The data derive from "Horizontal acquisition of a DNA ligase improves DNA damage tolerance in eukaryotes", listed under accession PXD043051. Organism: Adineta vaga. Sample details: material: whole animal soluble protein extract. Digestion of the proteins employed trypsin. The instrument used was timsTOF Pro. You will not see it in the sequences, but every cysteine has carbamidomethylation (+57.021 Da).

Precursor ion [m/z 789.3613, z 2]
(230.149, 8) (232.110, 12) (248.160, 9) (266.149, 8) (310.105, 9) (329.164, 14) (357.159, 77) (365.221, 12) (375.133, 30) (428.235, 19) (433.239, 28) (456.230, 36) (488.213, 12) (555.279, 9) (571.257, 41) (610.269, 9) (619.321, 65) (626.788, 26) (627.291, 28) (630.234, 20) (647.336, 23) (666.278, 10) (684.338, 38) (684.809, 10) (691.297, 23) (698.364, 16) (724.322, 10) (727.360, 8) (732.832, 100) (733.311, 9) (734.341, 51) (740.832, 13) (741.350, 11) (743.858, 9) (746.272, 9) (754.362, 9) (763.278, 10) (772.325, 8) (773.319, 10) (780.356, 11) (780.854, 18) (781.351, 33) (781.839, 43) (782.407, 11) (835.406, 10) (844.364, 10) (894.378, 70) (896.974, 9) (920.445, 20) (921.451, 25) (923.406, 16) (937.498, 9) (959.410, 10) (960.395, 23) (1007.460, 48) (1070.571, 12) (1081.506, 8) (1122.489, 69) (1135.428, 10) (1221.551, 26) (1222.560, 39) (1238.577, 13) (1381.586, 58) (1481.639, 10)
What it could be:
* PVCVDLCDWNATK, probability 0.99
Mods: only the fixed ones
Formula: C67H104N18O22S2
Calculated monoisotopic mass: 1576.7014 Da
Share of listed intensity explained: 57%
Bond coverage: 10 of 12
Precursor neutral mass: 1576.708 Da
Specificity: one end was not made by the enzyme
Assignments:
- 357.159: b3
- 894.378: y7
- 1122.489: y9
- 619.321: y5
- 1381.586: y11
- 734.341: y6
- 1007.460: y8
- 571.257: b5
- 1222.560: y10 isotope
- 684.338: b6
- 456.230: b4
- 781.351: p-NH3++ isotope
- 375.133: internal CVD
- 433.239: y4
- 1221.551: y10
- 691.297: y11++
- 428.235: a4
- 780.854: p-NH3++
- 329.164: a3
- 740.832: y12++
- 780.356: p-H2O++
- 844.364: b7
- 248.160: y2
- 230.149: y2-H2O